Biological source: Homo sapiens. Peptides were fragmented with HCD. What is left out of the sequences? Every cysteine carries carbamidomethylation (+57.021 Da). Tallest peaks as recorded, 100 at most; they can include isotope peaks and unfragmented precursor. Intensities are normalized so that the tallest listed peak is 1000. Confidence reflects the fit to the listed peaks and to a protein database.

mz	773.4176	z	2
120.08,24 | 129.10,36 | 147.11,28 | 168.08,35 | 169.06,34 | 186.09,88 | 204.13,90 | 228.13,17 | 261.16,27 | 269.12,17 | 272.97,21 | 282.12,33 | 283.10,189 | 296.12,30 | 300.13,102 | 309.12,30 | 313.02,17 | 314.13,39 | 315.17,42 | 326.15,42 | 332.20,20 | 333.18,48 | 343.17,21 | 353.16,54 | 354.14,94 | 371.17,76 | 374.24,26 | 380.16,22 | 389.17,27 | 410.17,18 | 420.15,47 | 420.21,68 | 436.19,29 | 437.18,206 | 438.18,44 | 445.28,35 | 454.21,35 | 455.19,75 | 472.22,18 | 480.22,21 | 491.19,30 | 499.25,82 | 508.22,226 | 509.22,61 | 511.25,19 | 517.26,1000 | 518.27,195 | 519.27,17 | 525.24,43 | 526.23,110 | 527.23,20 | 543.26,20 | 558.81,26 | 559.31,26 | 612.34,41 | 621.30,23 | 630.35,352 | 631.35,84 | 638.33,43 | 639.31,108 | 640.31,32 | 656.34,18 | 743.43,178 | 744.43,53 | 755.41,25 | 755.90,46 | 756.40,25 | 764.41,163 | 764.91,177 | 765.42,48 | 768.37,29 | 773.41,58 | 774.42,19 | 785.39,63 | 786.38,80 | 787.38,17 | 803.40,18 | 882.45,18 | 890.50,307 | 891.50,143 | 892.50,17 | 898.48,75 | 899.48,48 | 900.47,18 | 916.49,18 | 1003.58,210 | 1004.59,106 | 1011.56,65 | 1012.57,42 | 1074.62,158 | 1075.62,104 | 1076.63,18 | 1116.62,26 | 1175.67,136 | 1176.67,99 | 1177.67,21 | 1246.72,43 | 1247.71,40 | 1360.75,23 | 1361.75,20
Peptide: QGNATALFILPSEGK
Posterior probability: 99%
Alternatives: -
Modified residues: none; Monoisotopic mass: 1544.8199 Da; Matched intensity: 82%; Source protein: Plasma serine protease inhibitor (SERPINA5, P05154); Position in protein: 260-274; Taxon: Homo sapiens; Neutral mass: 1544.821 Da
Interpreted peaks: 517.26 -> y5 | 630.35 -> y6 | 890.50 -> y8 | 1003.58 -> y9 | 518.27 -> y5 iso1 | 283.10 -> b3-NH3 | 743.43 -> y7 | 764.91 -> prec-NH3 2+ | 764.41 -> prec-H2O 2+ | 1074.62 -> y10 | 891.50 -> y8 iso1 | 1175.67 -> y11 | 526.23 -> b6-NH3 | 639.31 -> b7-NH3 | 1004.59 -> y9 iso1 | 1075.62 -> y10 iso1 | 300.13 -> b3 | 1176.67 -> y11 iso1 | 354.14 -> b4-NH3 | 204.13 -> y2 | 186.09 -> b2 | 631.35 -> y6 iso1 | 499.25 -> y5-H2O | 786.38 -> b8-NH3 | 371.17 -> b4 | 455.19 -> b5-NH3 | 898.48 -> b9-H2O | 420.21 -> y4 | 1011.56 -> b10-H2O | 785.39 -> b8-H2O | 353.16 -> b4-H2O | 744.43 -> y7 iso1 | 333.18 -> y3 | 765.42 -> prec-NH3 2+ iso1 | 899.48 -> b9-H2O iso1 | 525.24 -> b6-H2O | 638.33 -> b7-H2O | 315.17 -> y3-H2O | 1012.57 -> b10-H2O iso1 | 612.34 -> y6-H2O | 314.13 -> internal PSE | 129.10 -> y1-H2O | 168.08 -> b2-H2O | 454.21 -> b5-H2O | 445.28 -> internal ALFI | 169.06 -> b2-NH3 | 282.12 -> b3-H2O | 640.31 -> b7-NH3 iso1 | 296.12 -> internal PSE-H2O | 147.11 -> y1 | 261.16 -> internal LF | 374.24 -> internal LFI | 120.08 -> imm F | 1360.75 -> y13 | 343.17 -> a4 | 1177.67 -> y11 iso2 | 527.23 -> b6-NH3 iso1 | 543.26 -> b6 | 332.20 -> internal ALF | 1361.75 -> y13 iso1 | 900.47 -> b9-H2O iso2 | 656.34 -> b7 | 916.49 -> b9 | 1076.63 -> y10 iso2 | 803.40 -> b8 | 472.22 -> b5 | 892.50 -> y8 iso2 | 519.27 -> y5 iso2 | 787.38 -> b8-NH3 iso1